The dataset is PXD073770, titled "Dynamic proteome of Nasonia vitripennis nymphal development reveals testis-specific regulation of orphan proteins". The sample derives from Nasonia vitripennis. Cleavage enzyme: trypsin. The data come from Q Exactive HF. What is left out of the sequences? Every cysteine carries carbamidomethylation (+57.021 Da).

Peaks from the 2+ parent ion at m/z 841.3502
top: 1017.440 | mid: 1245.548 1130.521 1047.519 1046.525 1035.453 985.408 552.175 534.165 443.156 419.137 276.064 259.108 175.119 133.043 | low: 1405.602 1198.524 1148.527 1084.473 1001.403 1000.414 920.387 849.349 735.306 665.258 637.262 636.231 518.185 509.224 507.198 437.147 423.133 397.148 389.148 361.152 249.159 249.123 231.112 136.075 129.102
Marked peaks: 175.119 is y1 +R; 507.198 is y4 +CGD; 735.306 is y6 +VE; 849.349 is y7 +N; 920.387 is y8 +A; 1017.440 is y9 +P; 509.224 is y9++; 1130.521 is y10 +I; 1245.548 is y11 +D; 437.147 is b3 +EFC; 552.175 is b4 +D; 665.258 is b5 +I; 1000.414 is y9-NH3; 259.108 is b2-H2O; 419.137 is b3-H2O; 534.165 is b4-H2O; 249.123 is a2; 637.262 is a5; 276.064 is internal CD; 389.148 is internal CDI; 423.133 is internal FCD; 133.043 is Imm-C(cam)
Best hit: EFCDIPANVECGDR, high
Calculated monoisotopic mass: 1680.6872 Da
Precursor mass error: -0.8 ppm
Intensity explained: 75%
Bonds covered: 8 of 13
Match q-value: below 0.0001
Protein: Chitin-binding type-2 domain-containing protein (100115255, A0A7M6UDL0)
Protein's organism: Nasonia vitripennis
Precursor neutral mass: 1680.686 Da